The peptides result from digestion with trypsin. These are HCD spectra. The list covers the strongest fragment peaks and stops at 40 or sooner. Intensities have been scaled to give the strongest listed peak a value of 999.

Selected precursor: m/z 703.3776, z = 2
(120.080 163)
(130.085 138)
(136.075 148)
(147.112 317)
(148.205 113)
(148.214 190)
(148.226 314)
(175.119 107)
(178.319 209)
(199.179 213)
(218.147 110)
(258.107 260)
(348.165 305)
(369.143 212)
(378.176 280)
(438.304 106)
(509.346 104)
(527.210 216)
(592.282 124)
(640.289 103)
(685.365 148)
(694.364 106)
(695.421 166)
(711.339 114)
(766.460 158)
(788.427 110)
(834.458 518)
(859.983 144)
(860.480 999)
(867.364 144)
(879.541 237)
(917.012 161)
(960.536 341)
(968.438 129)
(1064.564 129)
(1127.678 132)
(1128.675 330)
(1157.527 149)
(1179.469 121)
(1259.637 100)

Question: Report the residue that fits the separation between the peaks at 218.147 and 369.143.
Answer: The two peaks differ by 150.996; this matches cysteine (C) with trioxidation, residue mass 150.994.

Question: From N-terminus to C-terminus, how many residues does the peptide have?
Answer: Its length is 13 residues.

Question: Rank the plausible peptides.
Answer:
* KPIVAWAIGTC(+47.98)AK, 90%

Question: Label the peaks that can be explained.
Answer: y1 +K = 147.112, y2 +A = 218.147, y3 +C(+47.98) = 369.143, y5 +GT = 527.210, y6 +I = 640.289, y7 +A = 711.339, y9 +AW = 968.438, b4 = 438.304, b5 +A = 509.346, b6 +W = 695.421, b7 +A = 766.460, b8 +I = 879.541, b12 = 1259.637, y1-NH3 = 130.085, precursor-H2O++ = 694.364

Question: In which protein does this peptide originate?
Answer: ATP-citrate synthase (RHTO0S_09e07602g, A0A061B9X0, Rhodotorula toruloides), residues 788 to 800; it is shared, with other genes numbering 1.

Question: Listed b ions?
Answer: b4, b5, b6, b7, b8 and b12.